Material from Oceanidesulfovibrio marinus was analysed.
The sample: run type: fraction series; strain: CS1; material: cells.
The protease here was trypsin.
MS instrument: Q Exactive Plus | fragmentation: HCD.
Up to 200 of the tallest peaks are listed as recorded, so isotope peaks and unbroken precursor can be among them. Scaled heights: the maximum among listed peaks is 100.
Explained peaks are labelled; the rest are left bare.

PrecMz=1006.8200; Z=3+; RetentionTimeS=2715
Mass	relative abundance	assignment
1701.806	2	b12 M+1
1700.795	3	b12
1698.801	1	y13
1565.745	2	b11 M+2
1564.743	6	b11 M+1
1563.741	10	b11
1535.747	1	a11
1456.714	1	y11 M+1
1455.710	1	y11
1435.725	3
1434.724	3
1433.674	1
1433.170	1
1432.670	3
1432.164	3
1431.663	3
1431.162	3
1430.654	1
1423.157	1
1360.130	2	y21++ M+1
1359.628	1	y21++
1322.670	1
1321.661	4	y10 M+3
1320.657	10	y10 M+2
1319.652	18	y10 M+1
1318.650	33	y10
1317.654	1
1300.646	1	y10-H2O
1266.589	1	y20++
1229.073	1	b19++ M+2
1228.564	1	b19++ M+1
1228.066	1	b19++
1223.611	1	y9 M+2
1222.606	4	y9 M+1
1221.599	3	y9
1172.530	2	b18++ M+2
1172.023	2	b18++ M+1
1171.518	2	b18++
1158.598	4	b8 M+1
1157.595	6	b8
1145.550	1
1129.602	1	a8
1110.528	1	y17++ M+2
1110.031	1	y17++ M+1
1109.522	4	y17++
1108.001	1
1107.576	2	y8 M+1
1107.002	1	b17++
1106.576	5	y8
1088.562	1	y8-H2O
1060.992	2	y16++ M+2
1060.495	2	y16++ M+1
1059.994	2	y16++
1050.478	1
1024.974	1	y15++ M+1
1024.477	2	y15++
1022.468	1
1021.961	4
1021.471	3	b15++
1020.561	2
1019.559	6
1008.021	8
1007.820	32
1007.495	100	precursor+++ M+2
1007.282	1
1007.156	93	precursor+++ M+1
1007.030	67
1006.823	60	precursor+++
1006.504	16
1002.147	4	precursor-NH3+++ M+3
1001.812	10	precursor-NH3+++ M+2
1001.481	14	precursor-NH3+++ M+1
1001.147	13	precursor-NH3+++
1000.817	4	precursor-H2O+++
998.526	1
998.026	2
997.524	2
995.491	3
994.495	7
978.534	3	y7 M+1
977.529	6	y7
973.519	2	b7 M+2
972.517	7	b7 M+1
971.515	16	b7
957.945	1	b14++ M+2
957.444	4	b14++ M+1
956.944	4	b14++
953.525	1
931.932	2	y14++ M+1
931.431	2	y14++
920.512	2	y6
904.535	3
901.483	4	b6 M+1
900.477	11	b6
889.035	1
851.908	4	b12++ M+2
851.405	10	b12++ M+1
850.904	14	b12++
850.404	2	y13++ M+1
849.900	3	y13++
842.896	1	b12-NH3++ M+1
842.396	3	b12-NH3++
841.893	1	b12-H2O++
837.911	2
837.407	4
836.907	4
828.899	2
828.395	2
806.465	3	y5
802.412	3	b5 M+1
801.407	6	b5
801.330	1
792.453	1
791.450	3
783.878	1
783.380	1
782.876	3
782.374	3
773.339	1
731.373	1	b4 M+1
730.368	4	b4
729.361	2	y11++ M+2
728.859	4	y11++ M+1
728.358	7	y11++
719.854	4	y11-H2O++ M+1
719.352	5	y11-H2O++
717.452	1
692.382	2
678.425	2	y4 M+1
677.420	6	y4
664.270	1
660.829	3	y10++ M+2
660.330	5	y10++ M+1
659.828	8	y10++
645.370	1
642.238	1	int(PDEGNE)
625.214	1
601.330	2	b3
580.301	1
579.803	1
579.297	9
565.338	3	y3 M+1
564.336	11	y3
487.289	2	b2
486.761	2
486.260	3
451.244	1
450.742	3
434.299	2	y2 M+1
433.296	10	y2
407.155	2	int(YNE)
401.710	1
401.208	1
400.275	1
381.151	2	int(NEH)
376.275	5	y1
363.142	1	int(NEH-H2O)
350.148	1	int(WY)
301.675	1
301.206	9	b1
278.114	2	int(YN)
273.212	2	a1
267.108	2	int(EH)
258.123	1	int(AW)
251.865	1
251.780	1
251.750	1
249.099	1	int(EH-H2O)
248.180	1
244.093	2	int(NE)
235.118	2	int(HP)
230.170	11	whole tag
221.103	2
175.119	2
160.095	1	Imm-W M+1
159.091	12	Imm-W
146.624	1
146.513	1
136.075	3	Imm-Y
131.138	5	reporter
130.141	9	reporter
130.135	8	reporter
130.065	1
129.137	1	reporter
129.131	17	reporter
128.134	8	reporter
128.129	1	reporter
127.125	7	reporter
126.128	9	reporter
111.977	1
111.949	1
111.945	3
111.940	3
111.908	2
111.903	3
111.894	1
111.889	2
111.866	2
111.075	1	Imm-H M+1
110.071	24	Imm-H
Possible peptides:
#1 (+229.16)-AWNEAVAWYNEHPDEGNEIMGK(+229.16), firm
Mass error: -0.1 ppm | Bonds covered: 20 of 21 | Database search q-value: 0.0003 | Precursor neutral mass: 3017.438 Da | Residues whose order the peaks leave open: N10-E11